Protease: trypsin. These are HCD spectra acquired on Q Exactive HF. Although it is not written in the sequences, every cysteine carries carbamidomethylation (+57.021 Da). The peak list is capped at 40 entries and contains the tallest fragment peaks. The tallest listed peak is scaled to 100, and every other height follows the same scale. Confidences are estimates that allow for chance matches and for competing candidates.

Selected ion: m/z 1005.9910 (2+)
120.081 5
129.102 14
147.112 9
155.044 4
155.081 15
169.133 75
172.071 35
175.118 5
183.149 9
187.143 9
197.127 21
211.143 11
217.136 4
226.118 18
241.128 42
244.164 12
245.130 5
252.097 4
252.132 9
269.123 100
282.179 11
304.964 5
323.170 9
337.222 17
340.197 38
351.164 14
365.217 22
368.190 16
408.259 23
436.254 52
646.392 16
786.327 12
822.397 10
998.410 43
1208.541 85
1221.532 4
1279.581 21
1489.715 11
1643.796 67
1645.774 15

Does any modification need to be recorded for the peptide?
No, there is none to report.

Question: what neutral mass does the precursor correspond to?
The value is 2009.967 Da, the product of (m/z − 1.00728) and 2.

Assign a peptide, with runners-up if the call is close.
1) GNPVPGPLAPLPDYMSEEK | 99%

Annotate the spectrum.
269.123: b3, 1208.541: y10, 169.133: int(PV-CO), 1643.796: y15, 436.254: int(PGPLA), 998.410: y8, 241.128: a3, 340.197: a4, 172.071: b2, 365.217: int(PGPL), 197.127: int(PV), 1279.581: y11, 368.190: b4, 155.081: int(PG), 129.102: y1-H2O, 351.164: b4-NH3, 786.327: y6, 211.143: int(PL), 1489.715: y13, 282.179: int(PLA), 822.397: y15++, 183.149: int(PL-CO), 252.132: int(PGP), 147.112: y1, 155.044: b2-NH3, 252.097: b3-NH3

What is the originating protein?
Pre-mRNA-processing-splicing factor 8 (Prpf8, Q99PV0), residues 11 to 29.

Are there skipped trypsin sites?
No missed cleavages.